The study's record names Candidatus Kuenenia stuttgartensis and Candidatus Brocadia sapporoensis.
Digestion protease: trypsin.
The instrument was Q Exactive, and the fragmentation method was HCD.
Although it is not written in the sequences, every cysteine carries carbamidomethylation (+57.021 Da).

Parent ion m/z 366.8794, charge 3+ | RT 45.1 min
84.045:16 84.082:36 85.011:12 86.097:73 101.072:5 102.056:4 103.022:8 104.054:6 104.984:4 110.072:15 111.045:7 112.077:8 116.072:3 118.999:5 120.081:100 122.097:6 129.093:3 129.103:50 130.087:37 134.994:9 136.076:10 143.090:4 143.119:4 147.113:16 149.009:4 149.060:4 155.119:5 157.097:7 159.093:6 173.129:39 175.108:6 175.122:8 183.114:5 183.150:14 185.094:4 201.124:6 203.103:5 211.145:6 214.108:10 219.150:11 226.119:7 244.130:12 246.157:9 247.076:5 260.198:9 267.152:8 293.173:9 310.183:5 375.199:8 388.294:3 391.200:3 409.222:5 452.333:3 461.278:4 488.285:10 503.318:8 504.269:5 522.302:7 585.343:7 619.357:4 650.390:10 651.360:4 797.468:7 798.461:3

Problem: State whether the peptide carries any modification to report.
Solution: Negative.

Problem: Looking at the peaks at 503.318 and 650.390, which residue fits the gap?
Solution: That is a gap of 147.072, so it matches phenylalanine (F) (residue mass 147.068).

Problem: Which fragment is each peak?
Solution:
ion	m/z
y1	147.113
y2	260.198
y3	388.294
y4	503.318
y5	650.390
b2	203.103
y1-H2O	129.103
y1-NH3	130.087
b2-H2O	185.094
a2	175.108
internal-FDK	391.200
immonium K-NH3	84.082
immonium L/I	86.097
immonium F	120.081

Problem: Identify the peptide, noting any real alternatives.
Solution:
  TTVFFDKIK, 99%

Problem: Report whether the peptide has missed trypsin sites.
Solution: The enzyme failed to cut after K7, giving a count of 1.

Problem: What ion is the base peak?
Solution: The peak at m/z 120.081 is immonium F: the immonium ion of phenylalanine.

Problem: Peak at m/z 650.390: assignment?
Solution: What appears at m/z 650.390 is y5, namely the last 5 residues (FDKIK), charge 1+.